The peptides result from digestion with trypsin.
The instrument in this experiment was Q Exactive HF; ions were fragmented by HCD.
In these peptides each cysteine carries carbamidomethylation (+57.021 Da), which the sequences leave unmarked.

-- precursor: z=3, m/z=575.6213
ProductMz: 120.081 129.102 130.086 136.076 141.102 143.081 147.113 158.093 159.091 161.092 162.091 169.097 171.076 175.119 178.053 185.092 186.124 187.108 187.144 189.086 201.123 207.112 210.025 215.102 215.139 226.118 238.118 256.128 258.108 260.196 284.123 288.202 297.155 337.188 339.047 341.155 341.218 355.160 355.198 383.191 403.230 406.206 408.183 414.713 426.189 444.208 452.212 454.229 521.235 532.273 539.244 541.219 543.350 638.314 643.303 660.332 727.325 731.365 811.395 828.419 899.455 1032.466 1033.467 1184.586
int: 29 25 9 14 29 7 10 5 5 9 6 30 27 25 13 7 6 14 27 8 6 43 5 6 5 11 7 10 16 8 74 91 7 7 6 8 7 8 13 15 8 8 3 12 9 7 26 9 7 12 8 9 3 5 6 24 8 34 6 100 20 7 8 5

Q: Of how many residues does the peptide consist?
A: Residues: 17.

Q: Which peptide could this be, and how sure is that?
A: STSPAPADVAPAQEDLR (confidence 99%)

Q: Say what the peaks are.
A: y1 (175.12), y2 (288.20), y3 (403.23), y4 (532.27), y5 (660.33), y6 (731.37), y7 (828.42), y7++ (414.71), y8 (899.46), y11 (1184.59), b2 (189.09), b5 (444.21), b8 (727.33), y1-NH3 (158.09), y5-NH3 (643.30), y7-NH3 (811.40), b2-H2O (171.08), b3-H2O (258.11), b4-H2O (355.16), a2 (161.09), PA-CO internal (141.10), PA internal (169.10), SP internal (185.09), DV-CO internal (187.11), DV internal (215.10), SPA-H2O internal (238.12), SPA internal (256.13), PAD internal (284.12), PAQ internal (297.16), PAPA internal (337.19), PADV internal (383.19), PAPAD internal (452.21), PADVA internal (454.23)

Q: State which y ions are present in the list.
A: y1, y2, y3, y4, y5, y6, y7, y8 and y11.

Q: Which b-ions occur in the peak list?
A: b2, b5 and b8.